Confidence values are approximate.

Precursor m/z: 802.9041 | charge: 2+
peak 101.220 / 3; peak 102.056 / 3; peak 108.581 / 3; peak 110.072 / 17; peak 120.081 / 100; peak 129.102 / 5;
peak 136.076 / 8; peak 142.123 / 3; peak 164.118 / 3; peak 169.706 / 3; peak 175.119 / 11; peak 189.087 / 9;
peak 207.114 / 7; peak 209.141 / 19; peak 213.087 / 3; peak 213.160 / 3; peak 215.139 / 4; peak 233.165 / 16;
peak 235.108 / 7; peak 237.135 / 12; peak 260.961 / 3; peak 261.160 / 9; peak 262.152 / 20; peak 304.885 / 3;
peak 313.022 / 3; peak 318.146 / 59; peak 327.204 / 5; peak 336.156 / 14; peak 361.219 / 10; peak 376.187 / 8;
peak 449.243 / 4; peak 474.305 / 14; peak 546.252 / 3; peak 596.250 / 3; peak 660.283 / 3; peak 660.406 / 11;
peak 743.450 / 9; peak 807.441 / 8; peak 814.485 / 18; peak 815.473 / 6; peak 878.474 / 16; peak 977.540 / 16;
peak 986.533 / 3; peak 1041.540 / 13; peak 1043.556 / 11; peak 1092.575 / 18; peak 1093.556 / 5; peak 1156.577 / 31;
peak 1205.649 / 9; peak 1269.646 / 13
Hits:
* TSFLDYAM[+15.9949]SVIVSR (confidence 99%)
Molecular formula: C71H113N17O23S | Theoretical neutral mass: 1603.7916 Da | Error: +1.3 ppm | Matched intensity: 78% | Source protein: DNA gyrase subunit A (gyrA, P05653) | Species: Bacillus subtilis | Neutral mass: 1603.794 Da
Identified fragments:
  120.081 Imm-F
  136.076 Imm-Y
  175.119 y1
  189.087 b2
  207.114 internal SF-CO
  213.160 internal VI
  233.165 internal FL-CO
  235.108 internal SF
  261.160 internal FL
  262.152 y2
  318.146 b3-H2O
  336.156 b3
  361.219 y3
  376.187 internal FLD
  449.243 b4
  474.305 y4
  546.252 b5-H2O
  660.406 y6
  807.441 y7
  814.485 y8-CH4SO
  878.474 y8
  977.540 y9-CH4SO
  1041.540 y9
  1092.575 y10-CH4SO
  1156.577 y10
  1205.649 y11-CH4SO
  1269.646 y11

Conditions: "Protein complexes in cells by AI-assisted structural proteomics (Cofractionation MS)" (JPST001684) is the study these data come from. The sample comes from Bacillus subtilis subsp. subtilis str. 168. Sample details: strain: 168. Enzyme: trypsin. Data were collected on Q Exactive.